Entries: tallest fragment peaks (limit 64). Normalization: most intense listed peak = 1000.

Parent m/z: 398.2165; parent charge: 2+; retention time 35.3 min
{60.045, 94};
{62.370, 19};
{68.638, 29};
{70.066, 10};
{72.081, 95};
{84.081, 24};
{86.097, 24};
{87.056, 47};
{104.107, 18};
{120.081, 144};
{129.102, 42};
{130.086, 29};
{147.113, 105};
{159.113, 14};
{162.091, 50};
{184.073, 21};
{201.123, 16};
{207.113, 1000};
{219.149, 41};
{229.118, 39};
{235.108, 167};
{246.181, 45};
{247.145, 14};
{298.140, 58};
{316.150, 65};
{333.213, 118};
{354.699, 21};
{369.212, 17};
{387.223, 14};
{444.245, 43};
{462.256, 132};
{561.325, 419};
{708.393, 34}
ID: SFVESVK (prob. 0.99)
Molecular formula: C36H58N8O12 | Monoisotopic mass: 794.4174 Da | Mass error: +1.3 ppm | Share of listed intensity explained: 91% | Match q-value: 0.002 | Neutral mass: 794.418 Da | Specificity: one end was not made by the enzyme
Peak annotations: a2 (207.11); y5 (561.33); b2 (235.11); imm. F (120.08); y4 (462.26); y3 (333.21); y1 (147.11); imm. V (72.08); a1 (60.05); int. VES (316.15); int. VES-H2O (298.14); y2 (246.18); y4-H2O (444.25); y1-H2O (129.10); int. FV-CO (219.15); int. VE (229.12); y6 (708.39); y1-NH3 (130.09); imm. K-NH3 (84.08); y6++ (354.70); int. VE-CO (201.12); int. FV (247.15)

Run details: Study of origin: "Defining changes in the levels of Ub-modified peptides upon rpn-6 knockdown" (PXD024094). Sample from Caenorhabditis elegans. Sample details: material: whole worms; genotype: wild type; time: day 5 of adulthood; extract: diGly (K-ε-GG) peptide enrichment; treatment: vector RNAi (control). The peptides result from digestion with trypsin. How were the spectra acquired? On Q Exactive HF, using HCD.